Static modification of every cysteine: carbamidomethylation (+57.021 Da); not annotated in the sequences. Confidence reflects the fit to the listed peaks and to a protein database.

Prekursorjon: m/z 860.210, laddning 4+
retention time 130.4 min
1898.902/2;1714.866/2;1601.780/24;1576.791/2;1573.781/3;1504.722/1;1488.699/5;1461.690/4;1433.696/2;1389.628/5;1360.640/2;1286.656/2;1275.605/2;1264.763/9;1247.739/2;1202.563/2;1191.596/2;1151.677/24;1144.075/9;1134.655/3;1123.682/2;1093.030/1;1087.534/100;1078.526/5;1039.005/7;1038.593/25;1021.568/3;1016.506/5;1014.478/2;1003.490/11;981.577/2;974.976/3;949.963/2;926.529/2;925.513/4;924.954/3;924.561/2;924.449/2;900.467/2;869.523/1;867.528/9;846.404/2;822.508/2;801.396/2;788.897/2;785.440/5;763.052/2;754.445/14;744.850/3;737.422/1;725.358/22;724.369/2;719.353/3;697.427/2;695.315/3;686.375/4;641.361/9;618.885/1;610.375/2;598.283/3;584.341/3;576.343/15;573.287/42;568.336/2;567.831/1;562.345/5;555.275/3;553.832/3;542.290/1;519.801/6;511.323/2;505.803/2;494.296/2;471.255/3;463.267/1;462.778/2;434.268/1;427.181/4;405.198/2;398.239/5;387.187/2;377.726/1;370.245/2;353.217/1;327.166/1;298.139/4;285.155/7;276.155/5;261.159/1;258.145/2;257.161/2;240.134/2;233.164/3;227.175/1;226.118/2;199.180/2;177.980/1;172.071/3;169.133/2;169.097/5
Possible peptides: {"GLKENVIIGNIIPAGTGVDEYREVDVIPAEEK": "near certain, 99%"}
Chemical formula: C152H249N39O51
Calculated monoisotopic mass: 3436.8090 Da
Protein: DNA-directed RNA polymerase subunit beta' (rpoC, O67763)
Protein positions: 1531-1562
Measured neutral mass: 3436.811 Da
Order taken from the database: G1-N5, G17-V18, Y21-V24, P28-A29, E31-K32
Identified fragments: 169.10 (PA internal); 172.07 (GN internal); 199.18 (II-CO internal); 226.12 (PAG internal); 227.18 (II internal); 258.15 (y(2)-H2O+); 276.16 (y(2)+); 285.16 (IGN internal); 298.14 (PAE internal); 327.17 (PAGT internal); 377.73 (b(7)++); 387.19 (y(3)-H2O+); 398.24 (IIGN internal); 405.20 (y(3)+); 427.18 (PAEE internal); 434.27 (b(8)++); 462.78 (b(9)++); 471.26 (KENV internal); 519.80 (b(10)++); 542.29 (b(5)+); 555.28 (y(5)-H2O+); 567.83 (b(11)-NH3++); 568.34 (b(11)-NH3++ M+1); 573.29 (y(5)+); 576.34 (b(11)++); 641.36 (b(6)+); 686.38 (y(6)+); 724.37 (y(12)++); 725.36 (y(20)+++); 737.42 (b(7)-NH3+); 754.45 (b(7)+); 763.05 (y(21)+++); 785.44 (y(7)+); 788.90 (y(13)++); 846.40 (y(14)++); 867.53 (b(8)+); 900.47 (y(8)+); 924.45 (y(16)++); 924.95 (y(16)++ M+1); 974.98 (y(17)++); 1003.49 (y(18)++); 1021.57 (b(10)-NH3+); 1038.59 (b(10)+); 1039.01 (y(19)++); 1078.53 (y(20)-H2O++); 1087.53 (y(20)++); 1123.68 (a(11)+); 1134.66 (b(11)-NH3+); 1144.08 (y(21)++); 1151.68 (b(11)+); 1247.74 (b(12)-NH3+); 1264.76 (b(12)+); 1576.79 (y(13)+)

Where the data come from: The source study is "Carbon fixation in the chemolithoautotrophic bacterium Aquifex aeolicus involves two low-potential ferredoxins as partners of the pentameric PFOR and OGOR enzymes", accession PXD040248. Species of origin: Aquifex aeolicus. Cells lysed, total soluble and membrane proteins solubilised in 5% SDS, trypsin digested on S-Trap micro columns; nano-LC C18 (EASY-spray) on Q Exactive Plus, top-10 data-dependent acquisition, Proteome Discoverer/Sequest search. Sample details: strain: VF5; material: cells; medium: SME mineral medium with H2/CO2 and thiosulfate; time: late exponential phase; extract: soluble fraction. The digest was prepared with trypsin. Fragmentation technique: HCD.